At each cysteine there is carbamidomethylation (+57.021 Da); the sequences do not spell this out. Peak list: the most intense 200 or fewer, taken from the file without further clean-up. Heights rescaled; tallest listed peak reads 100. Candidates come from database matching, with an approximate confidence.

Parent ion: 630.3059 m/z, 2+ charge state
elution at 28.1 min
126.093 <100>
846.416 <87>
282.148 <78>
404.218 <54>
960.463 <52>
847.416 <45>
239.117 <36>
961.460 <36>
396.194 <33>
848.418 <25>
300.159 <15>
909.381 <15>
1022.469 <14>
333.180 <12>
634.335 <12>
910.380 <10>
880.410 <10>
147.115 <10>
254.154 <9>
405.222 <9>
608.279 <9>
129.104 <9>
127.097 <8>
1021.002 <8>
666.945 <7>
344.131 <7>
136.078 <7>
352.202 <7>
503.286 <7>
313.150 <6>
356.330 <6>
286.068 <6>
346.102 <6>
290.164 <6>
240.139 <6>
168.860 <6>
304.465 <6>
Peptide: (ac)-EKNPDMVAGEK, firm
PTMs: acetylation on the N-terminus
Elemental formula: C52H86N14O20S
Observed mass: 1258.597 Da
Residues the ladder does not order: E1-K2, P4-D5, G9-E10
Fragment annotation: {"129.10": "y1-18", "147.12": "y1", "282.15": "b2-18", "300.16": "b2", "333.18": "y3", "344.13": "internal PDM", "396.19": "b3-18", "404.22": "y4", "405.22": "y4 isotope", "503.29": "y5", "608.28": "b5-18", "634.34": "y6", "846.42": "y8", "847.42": "y8 isotope", "848.42": "y8 2nd isotope", "960.46": "y9", "961.46": "y9 isotope"}

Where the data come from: Organism(s): Homo sapiens. Protein digestion was performed with trypsin. Peptide fragmentation: HCD.